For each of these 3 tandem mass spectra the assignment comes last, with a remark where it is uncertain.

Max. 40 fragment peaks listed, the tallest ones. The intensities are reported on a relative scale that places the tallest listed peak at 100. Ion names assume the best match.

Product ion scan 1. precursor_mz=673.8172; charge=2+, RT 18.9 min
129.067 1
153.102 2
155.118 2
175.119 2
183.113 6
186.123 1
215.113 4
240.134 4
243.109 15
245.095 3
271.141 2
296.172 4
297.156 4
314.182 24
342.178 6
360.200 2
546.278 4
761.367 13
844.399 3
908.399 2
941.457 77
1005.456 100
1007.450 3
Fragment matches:
| m/z | ion |
|---|---|
| 129.067 | b2 |
| 175.119 | y1 |
| 215.113 | a4 |
| 243.109 | b4 |
| 245.095 | int. PM(ox) |
| 314.182 | a5 |
| 342.178 | b5 |
| 360.200 | y3 |
| 546.278 | y4 |
| 761.367 | y6 |
| 908.399 | y7 |
| 941.457 | y8-CH4SO |
| 1005.456 | y8 |
Candidates, best first:
1. GAGGVPM(ox)SQWNAR [0.99]
Explained intensity: 89%; Bonds covered: 8 of 12; Taxon: Acanthamoeba castellanii

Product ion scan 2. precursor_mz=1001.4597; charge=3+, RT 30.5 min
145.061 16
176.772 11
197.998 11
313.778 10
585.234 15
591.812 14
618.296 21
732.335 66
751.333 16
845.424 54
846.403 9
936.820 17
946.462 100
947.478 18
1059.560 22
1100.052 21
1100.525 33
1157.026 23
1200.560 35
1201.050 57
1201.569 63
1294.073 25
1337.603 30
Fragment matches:
| m/z | ion |
|---|---|
| 145.061 | b2 |
| 585.234 | b7-H2O |
| 618.296 | y6 |
| 732.335 | y7 |
| 845.424 | y8 |
| 946.462 | y9 |
| 1059.560 | y10 |
| 1157.026 | y20(2+) |
| 1200.560 | y21(2+) |
Candidates, best first:
1. SGAGGSWSDNSN(deam)RFQIYDITLNNNGASR [0.45]
2. SGAGGSWSDN(deam)SNRFQIYDITLNNNGASR [0.30]
3. SGAGGSWSDNSNRFQ(deam)IYDITLNNNGASR [0.15]
Taxon: Acanthamoeba castellanii

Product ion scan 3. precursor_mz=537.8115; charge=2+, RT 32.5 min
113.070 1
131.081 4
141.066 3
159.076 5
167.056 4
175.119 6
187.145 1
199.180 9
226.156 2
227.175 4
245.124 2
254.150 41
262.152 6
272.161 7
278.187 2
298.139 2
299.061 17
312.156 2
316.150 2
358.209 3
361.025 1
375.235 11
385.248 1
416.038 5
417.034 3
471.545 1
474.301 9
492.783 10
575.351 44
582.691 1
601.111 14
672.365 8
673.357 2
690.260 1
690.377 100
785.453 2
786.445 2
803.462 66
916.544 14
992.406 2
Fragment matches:
| m/z | ion |
|---|---|
| 131.081 | a2 |
| 141.066 | b2-H2O |
| 159.076 | b2 |
| 175.119 | y1 |
| 199.180 | int. LL-CO |
| 227.175 | int. LL |
| 245.124 | y2-NH3 |
| 254.150 | b3-H2O |
| 262.152 | y2 |
| 272.161 | b3 |
| 298.139 | int. DTV-H2O |
| 316.150 | int. DTV |
| 358.209 | y3-NH3 |
| 375.235 | y3 |
| 385.248 | b4 |
| 474.301 | y4 |
| 575.351 | y5 |
| 672.365 | y6-H2O |
| 673.357 | y6-NH3 |
| 690.377 | y6 |
| 785.453 | y7-H2O |
| 803.462 | y7 |
| 916.544 | y8 |
Candidates, best first:
1. GTLLDTVLSR [0.99]
Explained intensity: 84%; Bonds covered: 8 of 9

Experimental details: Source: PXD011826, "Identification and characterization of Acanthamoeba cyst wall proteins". Taxon: Acanthamoeba castellanii str. Neff. Cysts bead-beaten, cyst walls purified on Percoll gradient and membrane filtration, reduced, alkylated, trypsin or chymotrypsin digestion; C18 nanoUPLC, 2-40% ACN gradient 40 or 90 min, Q Exactive or Q Exactive HF, data-dependent. The protein sample was treated with trypsin for digestion.